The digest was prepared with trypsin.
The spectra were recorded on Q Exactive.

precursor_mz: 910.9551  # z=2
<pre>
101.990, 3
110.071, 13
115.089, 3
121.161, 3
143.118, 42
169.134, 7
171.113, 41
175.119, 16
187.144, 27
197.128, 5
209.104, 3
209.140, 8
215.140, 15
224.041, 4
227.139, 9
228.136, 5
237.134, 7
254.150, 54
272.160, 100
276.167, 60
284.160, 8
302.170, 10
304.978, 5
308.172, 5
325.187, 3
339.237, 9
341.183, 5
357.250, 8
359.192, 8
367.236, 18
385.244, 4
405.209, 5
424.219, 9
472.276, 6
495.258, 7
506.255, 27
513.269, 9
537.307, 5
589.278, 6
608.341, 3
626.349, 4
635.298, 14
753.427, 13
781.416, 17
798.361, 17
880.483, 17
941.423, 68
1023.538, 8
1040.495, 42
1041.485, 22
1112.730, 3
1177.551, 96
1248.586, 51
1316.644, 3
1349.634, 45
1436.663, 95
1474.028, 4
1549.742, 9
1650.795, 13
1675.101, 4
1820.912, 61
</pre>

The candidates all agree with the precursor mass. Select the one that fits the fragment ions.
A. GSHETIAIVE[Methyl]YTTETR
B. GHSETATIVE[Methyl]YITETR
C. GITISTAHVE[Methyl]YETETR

The answer is C, GITISTAHVE[Methyl]YETETR.

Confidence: 0.90
Fragment matches:
175.119  y1
276.167  y2
405.209  y3
506.255  y4
635.298  y5
798.361  y6
941.423  y7
1040.495  y8
1177.551  y9
589.278  y9 2+
1248.586  y10
1349.634  y11
1436.663  y12
1549.742  y13
1650.795  y14
171.113  b2
272.160  b3
385.244  b4
472.276  b5
781.416  b8
880.483  b9
1023.538  b10
254.150  b3-H2O
367.236  b4-H2O
626.349  b7-H2O
143.118  a2
357.250  a4
753.427  a8
1820.912  precursor
187.144  int IT-CO
197.128  int IT-H2O
209.104  int AH
209.140  int HV-CO
215.140  int IT
237.134  int HV
284.160  int TIS-H2O
302.170  int TIS
308.172  int AHV
110.071  H immonium